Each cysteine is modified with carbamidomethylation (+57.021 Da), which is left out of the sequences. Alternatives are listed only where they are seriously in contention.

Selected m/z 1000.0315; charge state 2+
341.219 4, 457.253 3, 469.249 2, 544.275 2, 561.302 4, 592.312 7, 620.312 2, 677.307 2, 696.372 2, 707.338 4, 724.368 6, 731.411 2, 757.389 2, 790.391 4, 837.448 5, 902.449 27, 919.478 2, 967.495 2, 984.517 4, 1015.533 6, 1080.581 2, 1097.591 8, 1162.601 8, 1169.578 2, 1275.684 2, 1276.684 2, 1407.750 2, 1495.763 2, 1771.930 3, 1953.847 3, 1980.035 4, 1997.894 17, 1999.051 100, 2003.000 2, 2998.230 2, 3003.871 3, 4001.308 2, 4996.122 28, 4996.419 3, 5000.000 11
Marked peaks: {"y5": 592.312, "y6": 707.338, "y8": 919.478, "y10": 1169.578, "b7": 731.411, "b10": 1080.581, "b13": 1407.750, "y8-NH3": 902.449, "b11-NH3": 1162.601, "b12-NH3": 1275.684, "precursor": 1999.051, "b12-NH3 M+1": 1276.684}
Best candidate: KGDGFLIVYSVIDPNSFK, 90%
Formula: C94H143N21O27 | Mass error: +1.1 ppm | Intensity explained: 54% | Measured neutral mass: 1998.048 Da

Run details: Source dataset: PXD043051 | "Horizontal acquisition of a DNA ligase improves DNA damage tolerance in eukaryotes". Origin (species): Adineta vaga. The digesting enzyme was trypsin. The spectra were recorded on timsTOF Pro.